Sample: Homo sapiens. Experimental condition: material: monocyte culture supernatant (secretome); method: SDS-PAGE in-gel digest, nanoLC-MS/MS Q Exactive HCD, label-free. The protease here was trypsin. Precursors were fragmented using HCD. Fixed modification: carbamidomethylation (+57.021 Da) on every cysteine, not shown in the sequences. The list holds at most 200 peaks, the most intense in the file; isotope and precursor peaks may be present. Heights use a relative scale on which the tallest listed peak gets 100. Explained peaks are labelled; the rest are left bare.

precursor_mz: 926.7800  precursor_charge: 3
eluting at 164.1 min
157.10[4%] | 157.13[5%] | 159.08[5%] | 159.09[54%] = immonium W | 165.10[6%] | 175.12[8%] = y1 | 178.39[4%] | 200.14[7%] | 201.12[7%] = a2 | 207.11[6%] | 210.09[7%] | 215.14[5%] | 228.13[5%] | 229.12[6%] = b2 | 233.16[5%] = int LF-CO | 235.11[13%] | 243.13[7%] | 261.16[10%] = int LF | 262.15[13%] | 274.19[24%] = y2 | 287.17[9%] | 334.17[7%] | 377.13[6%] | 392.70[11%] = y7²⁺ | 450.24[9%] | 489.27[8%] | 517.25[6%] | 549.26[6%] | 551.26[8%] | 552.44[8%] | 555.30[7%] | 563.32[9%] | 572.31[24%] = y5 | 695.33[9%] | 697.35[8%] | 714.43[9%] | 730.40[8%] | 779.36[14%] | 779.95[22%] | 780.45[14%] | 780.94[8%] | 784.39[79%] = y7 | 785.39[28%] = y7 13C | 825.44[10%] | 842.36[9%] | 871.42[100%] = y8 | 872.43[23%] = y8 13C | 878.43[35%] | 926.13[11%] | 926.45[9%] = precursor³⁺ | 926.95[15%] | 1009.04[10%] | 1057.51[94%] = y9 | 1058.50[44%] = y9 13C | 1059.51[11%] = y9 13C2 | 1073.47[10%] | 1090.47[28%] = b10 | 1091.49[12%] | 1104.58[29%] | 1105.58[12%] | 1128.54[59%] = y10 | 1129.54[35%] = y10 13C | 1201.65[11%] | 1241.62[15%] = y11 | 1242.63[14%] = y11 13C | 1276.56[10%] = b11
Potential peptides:
1. LDSQNAQGFEWLFLAWSPDNSPVR as its M+1 isotope: 90%
Modified residues: none; Calculated monoisotopic mass: 2776.3245 Da; Bonds covered: 11 of 23; Protein: Twinfilin-2 (TWF2, Q6IBS0); Residues: 73-96; Observed mass: 2777.318 Da (M+1 peak)